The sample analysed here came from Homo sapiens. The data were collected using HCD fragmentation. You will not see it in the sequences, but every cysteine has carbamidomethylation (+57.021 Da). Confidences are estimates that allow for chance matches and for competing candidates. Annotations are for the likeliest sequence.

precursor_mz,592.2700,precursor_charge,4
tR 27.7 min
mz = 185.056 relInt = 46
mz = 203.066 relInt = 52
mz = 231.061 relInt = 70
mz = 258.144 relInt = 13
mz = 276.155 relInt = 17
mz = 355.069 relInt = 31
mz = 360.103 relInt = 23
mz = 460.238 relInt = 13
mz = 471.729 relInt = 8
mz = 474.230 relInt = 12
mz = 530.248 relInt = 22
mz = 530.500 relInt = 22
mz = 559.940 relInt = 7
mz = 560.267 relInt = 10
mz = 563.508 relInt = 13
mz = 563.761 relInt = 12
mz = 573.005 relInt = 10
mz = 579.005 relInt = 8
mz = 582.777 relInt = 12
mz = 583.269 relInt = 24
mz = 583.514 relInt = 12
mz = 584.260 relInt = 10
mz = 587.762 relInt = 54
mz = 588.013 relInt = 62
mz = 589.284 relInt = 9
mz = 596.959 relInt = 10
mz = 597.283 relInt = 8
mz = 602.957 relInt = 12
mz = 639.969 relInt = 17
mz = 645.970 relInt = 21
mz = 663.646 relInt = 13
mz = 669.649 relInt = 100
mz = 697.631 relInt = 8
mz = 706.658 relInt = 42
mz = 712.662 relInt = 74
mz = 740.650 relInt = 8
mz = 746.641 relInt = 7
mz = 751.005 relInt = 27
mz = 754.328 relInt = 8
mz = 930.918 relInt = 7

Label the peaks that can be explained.
203.066,a2
231.061,b2
258.144,y2-H2O
276.155,y2
360.103,b3
460.238,y7²⁺
474.230,y11³⁺
559.940,y13³⁺
563.508,y18⁴⁺
563.761,y18⁴⁺ 13C
587.762,prec-H2O⁴⁺
588.013,prec-NH3⁴⁺
589.284,y9²⁺
602.957,y14³⁺
645.970,y15³⁺
669.649,y16³⁺
697.631,b17³⁺
712.662,y17³⁺
740.650,b18³⁺
751.005,y18³⁺

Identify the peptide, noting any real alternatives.
DDEAEEKEDKEEEKEKEEK 90%